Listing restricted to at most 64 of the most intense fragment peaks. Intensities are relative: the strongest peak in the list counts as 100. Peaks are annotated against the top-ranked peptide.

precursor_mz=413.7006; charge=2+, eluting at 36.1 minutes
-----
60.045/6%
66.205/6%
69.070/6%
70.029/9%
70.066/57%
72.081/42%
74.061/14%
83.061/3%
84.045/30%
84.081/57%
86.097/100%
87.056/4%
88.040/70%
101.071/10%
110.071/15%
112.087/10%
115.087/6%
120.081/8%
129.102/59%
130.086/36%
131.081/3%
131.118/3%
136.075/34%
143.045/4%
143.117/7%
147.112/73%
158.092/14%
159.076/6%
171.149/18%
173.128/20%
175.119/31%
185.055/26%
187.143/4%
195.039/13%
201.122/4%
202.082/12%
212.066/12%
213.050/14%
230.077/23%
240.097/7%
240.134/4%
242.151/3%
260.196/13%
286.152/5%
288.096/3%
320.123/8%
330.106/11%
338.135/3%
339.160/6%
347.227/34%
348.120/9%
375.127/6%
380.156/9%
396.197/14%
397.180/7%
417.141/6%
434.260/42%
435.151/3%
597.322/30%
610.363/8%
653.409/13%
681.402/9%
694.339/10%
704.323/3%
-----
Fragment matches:
ion	m/z
y(1)	147.112
y(2)	260.196
y(3)	347.227
y(4)	434.260
y(5)	597.322
b(2)	230.077
y(1)-H2O	129.102
y(1)-NH3	130.086
y(6)-NH3	694.339
b(2)-H2O	212.066
b(2)-NH3	213.050
b(3)-H2O	375.127
a(1)	88.040
a(2)	202.082
internal SL-CO	173.128
internal SL	201.122
internal YSS-H2O	320.123
internal YSS	338.135
immonium S	60.045
immonium K-NH3	84.081
immonium L/I	86.097
immonium N	87.056
immonium Y	136.075
Best candidate: DNYSSLK
Match probability: 99%
Could also be: n/a
PTMs: none | Elemental formula: C35H55N9O14 | Share of listed intensity explained: 59% | Backbone bonds with an ion: 5 of 6 | Protein's organism: Saccharomyces cerevisiae | Order not fixed by the main ion series: D1-N2

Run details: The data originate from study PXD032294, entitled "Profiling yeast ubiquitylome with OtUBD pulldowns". The origin of the sample is Saccharomyces cerevisiae. Sample conditions: material: whole cell lysate, affinity pulldown eluate; medium: YPD; time: mid-exponential phase. The digestion used trypsin. The instrument was Q Exactive.